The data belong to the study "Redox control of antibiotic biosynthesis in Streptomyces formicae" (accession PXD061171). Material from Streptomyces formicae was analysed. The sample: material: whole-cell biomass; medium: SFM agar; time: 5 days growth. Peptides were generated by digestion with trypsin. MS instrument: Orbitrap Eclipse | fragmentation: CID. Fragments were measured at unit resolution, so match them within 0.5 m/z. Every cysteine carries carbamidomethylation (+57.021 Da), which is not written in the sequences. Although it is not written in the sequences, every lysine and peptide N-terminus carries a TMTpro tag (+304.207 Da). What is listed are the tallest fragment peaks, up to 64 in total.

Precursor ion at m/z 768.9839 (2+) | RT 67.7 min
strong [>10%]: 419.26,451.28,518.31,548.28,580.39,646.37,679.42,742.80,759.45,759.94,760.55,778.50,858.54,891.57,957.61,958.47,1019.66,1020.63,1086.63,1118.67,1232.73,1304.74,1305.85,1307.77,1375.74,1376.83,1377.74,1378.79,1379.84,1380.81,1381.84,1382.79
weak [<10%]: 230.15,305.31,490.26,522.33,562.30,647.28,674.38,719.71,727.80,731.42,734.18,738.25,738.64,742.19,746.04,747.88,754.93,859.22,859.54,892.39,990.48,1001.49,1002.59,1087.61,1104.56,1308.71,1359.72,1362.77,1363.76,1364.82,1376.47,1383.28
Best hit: AALQAVVEK, 0.98
Mods: only the fixed ones; Elemental formula: C57[13C]14H123N13[15N]4O19; Theoretical neutral mass: 1535.9532 Da; Error: +0.0 ppm; Source protein: DUF4244 domain-containing protein (KY5_4356, A0A291QD16); Residues: 53-61; Protein's organism: Streptomyces formicae
Fragment annotation:
679.42 y3
858.54 b6
957.61 b7
1086.63 b8
580.39 y2
451.28 y1
778.50 y4
759.94 parent-H2O²⁺
759.45 b5
419.26 a2
958.47 b7 iso1
562.30 y2-H2O
1087.61 b8 iso1
731.42 a5